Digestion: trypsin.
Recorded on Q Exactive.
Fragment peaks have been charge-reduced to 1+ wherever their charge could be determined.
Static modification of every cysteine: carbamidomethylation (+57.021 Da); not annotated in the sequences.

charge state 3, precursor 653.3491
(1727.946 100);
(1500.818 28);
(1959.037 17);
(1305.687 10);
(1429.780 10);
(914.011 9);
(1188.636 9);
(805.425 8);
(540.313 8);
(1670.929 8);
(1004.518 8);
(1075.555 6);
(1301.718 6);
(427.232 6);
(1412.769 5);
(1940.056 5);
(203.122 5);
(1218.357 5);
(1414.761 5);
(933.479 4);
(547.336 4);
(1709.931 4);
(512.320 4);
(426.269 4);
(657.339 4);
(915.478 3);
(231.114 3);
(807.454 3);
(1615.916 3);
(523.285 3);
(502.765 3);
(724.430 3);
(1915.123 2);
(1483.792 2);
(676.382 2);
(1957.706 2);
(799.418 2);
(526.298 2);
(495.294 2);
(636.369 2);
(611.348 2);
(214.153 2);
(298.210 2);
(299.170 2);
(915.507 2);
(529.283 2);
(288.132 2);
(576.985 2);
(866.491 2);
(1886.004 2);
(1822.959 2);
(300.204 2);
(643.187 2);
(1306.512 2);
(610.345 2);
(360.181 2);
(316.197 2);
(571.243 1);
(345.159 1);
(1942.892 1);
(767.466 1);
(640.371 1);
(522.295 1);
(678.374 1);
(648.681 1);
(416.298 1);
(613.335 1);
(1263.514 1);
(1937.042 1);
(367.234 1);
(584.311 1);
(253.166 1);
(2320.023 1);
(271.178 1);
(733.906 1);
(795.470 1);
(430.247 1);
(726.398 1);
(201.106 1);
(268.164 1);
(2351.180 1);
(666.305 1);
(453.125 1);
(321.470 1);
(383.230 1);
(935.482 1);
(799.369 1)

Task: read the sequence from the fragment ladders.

The precursor sits at m/z 653.3491 with charge 3+, so the neutral mass is 1957.025 Da.

y-ion ladder, read starting at the C-terminus, from H2O plus a proton (19.018):
y? 416.298: +397.280 = an unread stretch
y? 547.336: +131.038 = M
y? 676.382: +129.046 = E
y? 805.425: +129.043 = E
y? 933.479: +128.054 = Q
y? 1004.518: +71.039 = A
y? 1075.555: +71.037 = A
y? 1188.636: +113.081 = L/I
y? 1301.718: +113.082 = L/I
y? 1429.780: +128.062 = Q
y? 1500.818: +71.038 = A
y? 1670.929: +170.111 = a gap that fits A + V, or G + L/I (order open)
y? 1727.946: +57.017 = G
End of the y ladder to MH+: 230.09 = a gap that fits E + T (order open)

Series: b; read from: N-terminus; start: a proton (1.007):
b2 231.114: +230.107 = a gap that fits E + T, or M + V (order open)
b? 345.159: +114.045 = tentatively N, or G + G
b? 529.283: +184.124 = a gap that fits A + L/I (order open)
b? 657.339: +128.056 = Q

The complement of y 1670.929 lies 57.05 from b 345.159: G
The complement of y 1500.818 lies 113.06 from b 345.159: L/I

What the steps support is {230.107}GGLAQLLAAQEEM{397.280}; they leave the rest open. Mass does not tell L from I, so L stands for either.

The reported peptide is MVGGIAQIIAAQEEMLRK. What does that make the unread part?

MV weighs 230.109, for the gap of 230.107.
LRK weighs 397.280, for the gap of 397.280.
The whole peptide comes to 1957.049 Da, against 1957.025 measured.

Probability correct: 0.90
Ions assigned:
- a2+, 203.122
- b2+, 231.114
- internal IIA, 298.210
- internal GGIA, 299.170
- b4+, 345.159
- y3+, 416.298
- internal IAQI, 426.269
- y8++, 502.765
- b6+, 529.283
- y4+, 547.336
- b7+, 657.339
- y5+, 676.382
- y6+, 805.425
- y14++, 807.454
- b9-NH3+, 866.491
- y17++, 914.011
- y7-H2O+, 915.478
- y7+, 933.479
- y8+, 1004.518
- y9+, 1075.555
- y10+, 1188.636
- y11+, 1301.718
- y12-NH3+, 1412.769
- y12+, 1429.780
- y13-NH3+, 1483.792
- y13+, 1500.818
- y15+, 1670.929
- y16-H2O+, 1709.931
- y16+, 1727.946